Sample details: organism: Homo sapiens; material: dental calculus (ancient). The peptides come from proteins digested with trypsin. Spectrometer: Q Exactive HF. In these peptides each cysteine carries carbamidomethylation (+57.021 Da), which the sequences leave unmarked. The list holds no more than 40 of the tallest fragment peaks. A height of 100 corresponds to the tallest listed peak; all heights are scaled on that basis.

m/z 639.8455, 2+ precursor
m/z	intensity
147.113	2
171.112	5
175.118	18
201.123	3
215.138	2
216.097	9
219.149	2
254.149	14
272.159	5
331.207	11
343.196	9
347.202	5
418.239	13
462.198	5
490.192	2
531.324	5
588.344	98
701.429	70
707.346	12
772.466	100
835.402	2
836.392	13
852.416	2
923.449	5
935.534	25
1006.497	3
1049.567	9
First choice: GATNYAIGLAATR, 99%
Monoisotopic mass: 1277.6728 Da | Mass error: +2.9 ppm | Intensity explained: 80% | Bonds covered: 9 of 12 | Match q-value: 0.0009 | Observed mass: 1277.676 Da
Assignments: 171.112 int. IG; 175.118 y1; 216.097 int. TN; 347.202 y3; 418.239 y4; 490.192 b5-NH3; 531.324 y5; 588.344 y6; 701.429 y7; 772.466 y8; 935.534 y9; 1049.567 y10